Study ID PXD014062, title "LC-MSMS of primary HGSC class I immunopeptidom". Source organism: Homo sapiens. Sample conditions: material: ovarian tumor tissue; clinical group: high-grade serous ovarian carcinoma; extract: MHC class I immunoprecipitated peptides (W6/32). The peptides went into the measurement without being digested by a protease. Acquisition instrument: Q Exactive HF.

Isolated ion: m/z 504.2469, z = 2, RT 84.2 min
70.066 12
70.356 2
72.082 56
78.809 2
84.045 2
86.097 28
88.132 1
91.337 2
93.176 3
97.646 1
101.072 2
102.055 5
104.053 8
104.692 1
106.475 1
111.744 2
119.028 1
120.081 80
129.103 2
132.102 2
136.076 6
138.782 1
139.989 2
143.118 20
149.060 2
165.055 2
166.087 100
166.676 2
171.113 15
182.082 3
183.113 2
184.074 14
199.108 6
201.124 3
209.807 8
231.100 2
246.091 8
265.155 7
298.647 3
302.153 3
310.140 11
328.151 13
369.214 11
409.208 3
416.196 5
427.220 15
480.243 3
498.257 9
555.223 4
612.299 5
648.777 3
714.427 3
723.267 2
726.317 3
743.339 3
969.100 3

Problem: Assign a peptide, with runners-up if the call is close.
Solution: AVMNPTEVF [0.99]

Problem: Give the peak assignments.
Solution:
166.087  y1
120.081  imm. F
72.082  imm. V
143.118  a2
427.220  internal PTEV
171.113  b2
328.151  internal PTE
70.066  imm. P
310.140  internal PTE-H2O
246.091  internal MN
104.053  imm. M
265.155  y2
199.108  internal PT
102.055  imm. E
416.196  b4
743.339  b7
726.317  b7-NH3
302.153  b3
84.045  imm. E-H2O

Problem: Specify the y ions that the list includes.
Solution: y1 and y2.